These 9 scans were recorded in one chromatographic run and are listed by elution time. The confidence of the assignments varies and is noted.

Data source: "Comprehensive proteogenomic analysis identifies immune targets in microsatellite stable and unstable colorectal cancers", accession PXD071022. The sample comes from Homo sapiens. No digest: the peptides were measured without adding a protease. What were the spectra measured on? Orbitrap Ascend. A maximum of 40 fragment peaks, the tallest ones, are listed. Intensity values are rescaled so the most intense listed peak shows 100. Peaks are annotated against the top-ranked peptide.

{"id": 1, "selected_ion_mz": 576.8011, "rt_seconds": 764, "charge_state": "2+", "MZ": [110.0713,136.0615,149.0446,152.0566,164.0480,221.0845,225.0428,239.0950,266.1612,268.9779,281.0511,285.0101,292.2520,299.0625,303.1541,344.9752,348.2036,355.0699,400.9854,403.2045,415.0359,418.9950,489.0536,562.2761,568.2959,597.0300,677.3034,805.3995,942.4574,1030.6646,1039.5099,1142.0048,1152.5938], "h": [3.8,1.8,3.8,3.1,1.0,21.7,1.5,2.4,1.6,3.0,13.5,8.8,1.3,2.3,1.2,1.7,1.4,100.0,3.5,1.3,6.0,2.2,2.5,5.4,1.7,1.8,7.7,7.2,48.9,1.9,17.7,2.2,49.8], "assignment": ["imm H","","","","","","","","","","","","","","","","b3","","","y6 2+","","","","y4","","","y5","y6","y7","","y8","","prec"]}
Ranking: {"LPHKDQRQM": 0.98}
Explained intensity: 43%
Protein match: FACT complex subunit SSRP1 (SSRP1, Q08945)
Order taken from the database: Q6-M9

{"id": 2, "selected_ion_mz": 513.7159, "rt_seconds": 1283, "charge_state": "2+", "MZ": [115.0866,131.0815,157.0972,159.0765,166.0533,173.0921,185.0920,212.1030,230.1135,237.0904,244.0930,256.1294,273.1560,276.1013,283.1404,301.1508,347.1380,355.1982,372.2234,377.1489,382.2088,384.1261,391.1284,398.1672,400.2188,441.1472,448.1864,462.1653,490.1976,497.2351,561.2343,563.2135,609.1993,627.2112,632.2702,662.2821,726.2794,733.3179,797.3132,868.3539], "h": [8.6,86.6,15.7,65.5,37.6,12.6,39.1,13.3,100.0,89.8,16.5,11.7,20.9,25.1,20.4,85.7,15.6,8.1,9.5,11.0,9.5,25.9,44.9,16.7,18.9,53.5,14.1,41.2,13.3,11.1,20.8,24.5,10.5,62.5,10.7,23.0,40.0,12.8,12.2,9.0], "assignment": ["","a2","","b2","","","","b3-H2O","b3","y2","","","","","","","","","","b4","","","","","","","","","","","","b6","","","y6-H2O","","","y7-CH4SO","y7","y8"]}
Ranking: {"GTAM[Oxidation]DALNSM": 0.85}
Explained intensity: 37%
Protein match: Protein phosphatase methylesterase 1 (PPME1, Q9Y570)
Order taken from the database: G1-T2, D5-A6, L7-N8, S9-M10

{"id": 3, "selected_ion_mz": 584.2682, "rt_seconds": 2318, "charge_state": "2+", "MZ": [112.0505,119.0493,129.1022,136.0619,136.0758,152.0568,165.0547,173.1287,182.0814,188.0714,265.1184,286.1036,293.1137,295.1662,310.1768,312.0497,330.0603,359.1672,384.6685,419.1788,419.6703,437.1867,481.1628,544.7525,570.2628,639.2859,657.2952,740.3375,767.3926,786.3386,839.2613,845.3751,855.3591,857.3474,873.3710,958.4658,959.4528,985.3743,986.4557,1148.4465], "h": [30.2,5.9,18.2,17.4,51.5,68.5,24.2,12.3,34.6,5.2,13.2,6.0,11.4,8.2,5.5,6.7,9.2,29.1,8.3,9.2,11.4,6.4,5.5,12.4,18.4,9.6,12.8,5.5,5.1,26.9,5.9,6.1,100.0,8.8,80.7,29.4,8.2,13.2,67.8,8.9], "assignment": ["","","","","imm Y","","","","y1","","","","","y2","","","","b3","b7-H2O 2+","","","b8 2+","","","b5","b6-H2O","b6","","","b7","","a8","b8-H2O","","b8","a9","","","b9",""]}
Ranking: {"RSDPNSESLY": 0.98}
Explained intensity: 60%
Protein match: Selenocysteine insertion sequence-binding protein 2-like (SECISBP2L, Q93073)
Order taken from the database: R1-D3, P4-N5

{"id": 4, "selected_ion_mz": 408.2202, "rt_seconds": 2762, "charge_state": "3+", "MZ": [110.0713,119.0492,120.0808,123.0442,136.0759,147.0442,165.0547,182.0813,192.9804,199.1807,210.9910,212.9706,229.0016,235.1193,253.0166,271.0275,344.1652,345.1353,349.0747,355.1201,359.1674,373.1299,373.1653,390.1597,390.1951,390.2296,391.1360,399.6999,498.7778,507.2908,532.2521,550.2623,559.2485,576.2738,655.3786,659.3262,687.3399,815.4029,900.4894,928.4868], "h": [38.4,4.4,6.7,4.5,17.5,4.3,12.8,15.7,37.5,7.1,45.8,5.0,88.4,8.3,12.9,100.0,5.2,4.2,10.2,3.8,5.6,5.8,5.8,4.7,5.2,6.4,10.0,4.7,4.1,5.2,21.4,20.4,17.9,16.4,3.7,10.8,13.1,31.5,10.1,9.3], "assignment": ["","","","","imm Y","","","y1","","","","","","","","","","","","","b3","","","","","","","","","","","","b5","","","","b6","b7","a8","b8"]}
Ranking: {"RSDAEKQLLY": 0.98}
Explained intensity: 19%
Protein match: Tyrosine-protein kinase FRK (FRK, P42685)
Order taken from the database: R1-D3, A4-E5

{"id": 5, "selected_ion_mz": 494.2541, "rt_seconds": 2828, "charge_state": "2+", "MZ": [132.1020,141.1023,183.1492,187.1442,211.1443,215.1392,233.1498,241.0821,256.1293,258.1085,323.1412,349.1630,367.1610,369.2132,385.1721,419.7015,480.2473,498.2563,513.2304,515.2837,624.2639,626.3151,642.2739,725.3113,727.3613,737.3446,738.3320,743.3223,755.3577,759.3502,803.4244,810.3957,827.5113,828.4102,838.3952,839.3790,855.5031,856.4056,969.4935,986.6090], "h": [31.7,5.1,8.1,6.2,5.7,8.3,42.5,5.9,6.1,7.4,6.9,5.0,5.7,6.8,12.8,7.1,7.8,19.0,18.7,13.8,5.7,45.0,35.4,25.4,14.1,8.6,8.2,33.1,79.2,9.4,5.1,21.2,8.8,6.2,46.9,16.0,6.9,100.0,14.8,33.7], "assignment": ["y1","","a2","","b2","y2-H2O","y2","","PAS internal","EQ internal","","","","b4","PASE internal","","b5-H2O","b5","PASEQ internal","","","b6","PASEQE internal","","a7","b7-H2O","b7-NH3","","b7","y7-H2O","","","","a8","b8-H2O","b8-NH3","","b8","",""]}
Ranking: {"IPASEQETL": 0.95}
Explained intensity: 72%
Protein match: E3 ubiquitin-protein ligase Mdm2 (MDM2, Q00987)
Order taken from the database: I1-P2, A3-S4

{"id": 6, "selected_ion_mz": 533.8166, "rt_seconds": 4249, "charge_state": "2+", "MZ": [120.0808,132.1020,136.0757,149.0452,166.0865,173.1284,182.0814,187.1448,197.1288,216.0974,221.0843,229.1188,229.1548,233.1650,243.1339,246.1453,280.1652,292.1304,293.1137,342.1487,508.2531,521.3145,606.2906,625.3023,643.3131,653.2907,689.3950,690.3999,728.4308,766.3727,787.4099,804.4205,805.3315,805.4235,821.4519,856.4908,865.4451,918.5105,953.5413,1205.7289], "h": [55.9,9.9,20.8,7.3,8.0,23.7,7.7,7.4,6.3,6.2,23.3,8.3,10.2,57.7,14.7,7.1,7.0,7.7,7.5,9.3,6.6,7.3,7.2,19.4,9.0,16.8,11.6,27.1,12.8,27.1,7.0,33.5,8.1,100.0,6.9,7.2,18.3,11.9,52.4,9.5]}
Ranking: no confident match

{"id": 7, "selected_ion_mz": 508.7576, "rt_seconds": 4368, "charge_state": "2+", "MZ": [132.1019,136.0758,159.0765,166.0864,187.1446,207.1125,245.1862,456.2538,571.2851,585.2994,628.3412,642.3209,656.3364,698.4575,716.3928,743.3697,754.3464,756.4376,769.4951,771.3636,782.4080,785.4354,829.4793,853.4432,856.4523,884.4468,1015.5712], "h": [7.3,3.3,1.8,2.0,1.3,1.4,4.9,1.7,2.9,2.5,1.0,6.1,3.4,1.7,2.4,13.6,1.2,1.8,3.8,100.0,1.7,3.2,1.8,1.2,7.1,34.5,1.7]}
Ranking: unidentified
A peptide near this m/z would explain some peaks: DAIRDAEIL [z=2] - y1 132.1019, y2 245.1862, b4 456.2538, b5 571.2851, b6 642.3209, y6 716.3928, b7 771.3636, y7 829.4793, b8 884.4468

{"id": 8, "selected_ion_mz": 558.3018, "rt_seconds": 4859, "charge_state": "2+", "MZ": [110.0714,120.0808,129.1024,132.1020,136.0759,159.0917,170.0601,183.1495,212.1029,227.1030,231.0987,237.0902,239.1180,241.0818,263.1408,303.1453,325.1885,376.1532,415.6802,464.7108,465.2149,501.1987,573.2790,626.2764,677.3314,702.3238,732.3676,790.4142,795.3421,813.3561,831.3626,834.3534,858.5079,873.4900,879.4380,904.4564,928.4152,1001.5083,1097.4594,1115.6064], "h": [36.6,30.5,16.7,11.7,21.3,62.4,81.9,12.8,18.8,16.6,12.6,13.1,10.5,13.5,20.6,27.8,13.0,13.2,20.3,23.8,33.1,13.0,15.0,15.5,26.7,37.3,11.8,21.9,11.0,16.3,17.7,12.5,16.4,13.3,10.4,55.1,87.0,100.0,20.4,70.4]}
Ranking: unknown

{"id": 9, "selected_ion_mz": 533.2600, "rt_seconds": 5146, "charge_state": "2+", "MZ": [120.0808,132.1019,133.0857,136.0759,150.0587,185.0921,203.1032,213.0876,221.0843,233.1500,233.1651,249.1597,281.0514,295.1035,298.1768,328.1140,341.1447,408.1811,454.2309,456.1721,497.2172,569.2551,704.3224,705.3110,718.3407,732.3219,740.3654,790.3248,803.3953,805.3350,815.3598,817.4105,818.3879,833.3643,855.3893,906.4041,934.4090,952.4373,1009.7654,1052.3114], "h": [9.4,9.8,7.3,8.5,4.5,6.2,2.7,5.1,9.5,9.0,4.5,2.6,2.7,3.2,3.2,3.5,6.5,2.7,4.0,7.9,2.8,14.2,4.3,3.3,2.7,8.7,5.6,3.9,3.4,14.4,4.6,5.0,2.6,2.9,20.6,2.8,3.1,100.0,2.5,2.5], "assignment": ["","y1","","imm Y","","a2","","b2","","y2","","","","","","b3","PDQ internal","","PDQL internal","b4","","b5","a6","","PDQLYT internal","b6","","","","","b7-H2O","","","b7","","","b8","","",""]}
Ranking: {"DPDQLYTTL": 0.98}
Explained intensity: 31%
Protein match: Histone acetyltransferase KAT2A (KAT2A, Q92830)
Order taken from the database: D1-P2